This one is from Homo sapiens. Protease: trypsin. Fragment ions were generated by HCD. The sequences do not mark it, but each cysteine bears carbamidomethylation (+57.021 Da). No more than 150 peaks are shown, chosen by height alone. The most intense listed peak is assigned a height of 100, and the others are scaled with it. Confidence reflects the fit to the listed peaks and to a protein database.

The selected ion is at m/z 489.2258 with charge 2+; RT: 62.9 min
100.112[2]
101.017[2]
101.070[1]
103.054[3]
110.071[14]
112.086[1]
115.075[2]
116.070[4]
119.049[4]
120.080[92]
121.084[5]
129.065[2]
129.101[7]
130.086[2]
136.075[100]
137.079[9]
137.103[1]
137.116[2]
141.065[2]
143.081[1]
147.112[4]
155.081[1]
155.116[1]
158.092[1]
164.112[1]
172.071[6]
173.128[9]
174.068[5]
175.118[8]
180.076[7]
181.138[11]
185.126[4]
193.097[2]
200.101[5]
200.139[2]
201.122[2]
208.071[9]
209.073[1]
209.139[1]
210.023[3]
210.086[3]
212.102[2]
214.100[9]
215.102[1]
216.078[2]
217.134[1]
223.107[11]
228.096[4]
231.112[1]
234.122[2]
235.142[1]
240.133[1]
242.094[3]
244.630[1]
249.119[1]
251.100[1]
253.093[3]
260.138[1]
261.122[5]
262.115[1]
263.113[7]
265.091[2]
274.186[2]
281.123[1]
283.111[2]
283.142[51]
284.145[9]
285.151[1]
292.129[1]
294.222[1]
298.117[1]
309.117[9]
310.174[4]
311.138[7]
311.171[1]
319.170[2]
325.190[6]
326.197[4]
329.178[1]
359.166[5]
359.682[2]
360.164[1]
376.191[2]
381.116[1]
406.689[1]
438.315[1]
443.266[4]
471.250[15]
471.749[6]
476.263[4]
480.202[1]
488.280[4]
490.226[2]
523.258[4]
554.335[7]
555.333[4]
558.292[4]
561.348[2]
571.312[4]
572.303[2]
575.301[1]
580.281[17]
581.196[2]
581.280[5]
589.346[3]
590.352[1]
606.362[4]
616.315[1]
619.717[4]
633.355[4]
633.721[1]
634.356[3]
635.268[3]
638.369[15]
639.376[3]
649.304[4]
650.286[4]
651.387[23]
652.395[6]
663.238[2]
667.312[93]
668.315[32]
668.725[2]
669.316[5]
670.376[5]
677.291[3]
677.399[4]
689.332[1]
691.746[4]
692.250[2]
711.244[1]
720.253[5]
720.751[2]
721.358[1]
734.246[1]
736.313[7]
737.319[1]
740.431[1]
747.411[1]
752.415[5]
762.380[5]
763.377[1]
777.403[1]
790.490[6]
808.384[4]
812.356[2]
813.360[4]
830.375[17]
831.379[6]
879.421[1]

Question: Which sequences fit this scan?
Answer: FYSGFNSR - 99%

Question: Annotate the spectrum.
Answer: 112.086 immonium R-NH3, 120.080 immonium F, 121.084 immonium F M+1, 136.075 immonium Y, 137.079 immonium Y M+1, 158.092 y1-NH3+, 175.118 y1+, 223.107 int(YS-CO), 234.122 int(FN-CO), 251.100 int(YS), 262.115 int(FN), 283.142 a2+, 284.145 a2+ M+1, 285.151 a2+ M+2, 292.129 int(SGF), 311.138 b2+, 359.166 y3-NH3+, 376.191 y3+, 406.689 y7-H2O++, 523.258 y4+, 580.281 y5+, 581.280 y5+ M+1, 649.304 y6-H2O+, 650.286 y6-NH3+, 667.312 y6+, 668.315 y6+ M+1, 669.316 y6+ M+2, 812.356 y7-H2O+, 830.375 y7+, 831.379 y7+ M+1